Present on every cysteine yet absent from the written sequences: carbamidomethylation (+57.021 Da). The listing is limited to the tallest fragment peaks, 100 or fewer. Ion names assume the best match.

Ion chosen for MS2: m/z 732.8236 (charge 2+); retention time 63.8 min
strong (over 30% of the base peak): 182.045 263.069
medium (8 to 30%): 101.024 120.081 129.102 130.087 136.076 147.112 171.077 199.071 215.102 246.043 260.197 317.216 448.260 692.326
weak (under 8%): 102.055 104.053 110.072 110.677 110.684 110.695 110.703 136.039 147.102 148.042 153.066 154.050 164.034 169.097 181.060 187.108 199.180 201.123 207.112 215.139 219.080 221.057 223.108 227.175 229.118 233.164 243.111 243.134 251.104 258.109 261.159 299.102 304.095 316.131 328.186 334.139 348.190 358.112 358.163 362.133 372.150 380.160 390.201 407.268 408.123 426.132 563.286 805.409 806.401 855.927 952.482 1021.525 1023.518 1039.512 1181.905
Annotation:
y1	147.112
y2	260.197
y3	317.216
y4	448.260
y5	563.286
y6	692.326
y7	805.409
y8	952.482
y9	1039.512
b2	263.069
b3	426.132
y1-H2O	129.102
y1-NH3	130.087
b2-CH4SO	199.071
b3-CH4SO	362.133
b3-H2O	408.123
int DMG	304.095
int SFL	348.190
int LED	358.163
int FLE	390.201
Imm-E	102.055
Imm-M	104.053
Imm-F	120.081
Imm-Y	136.076
Sequences that fit:
#1 DM[Oxidation]YSFLEDMGLK, 0.99
Formula: C64H97N13O22S2
Calculated mass: 1463.6313 Da
Bonds covered: 10 of 11
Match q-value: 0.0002
Source protein: Alpha-2-macroglobulin (A2M, P01023)
Precursor neutral mass: 1463.633 Da
Order not shown by the fragments: D1-M2

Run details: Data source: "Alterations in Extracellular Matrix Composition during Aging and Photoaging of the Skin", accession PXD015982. The specimen is from Homo sapiens. Conditions of this sample: material: skin, forearm (sun-exposed); extract: cellular fraction (NaCl/CHAPS). The proteins were cleaved with trypsin. For these measurements the instrument was LTQ Orbitrap Velos.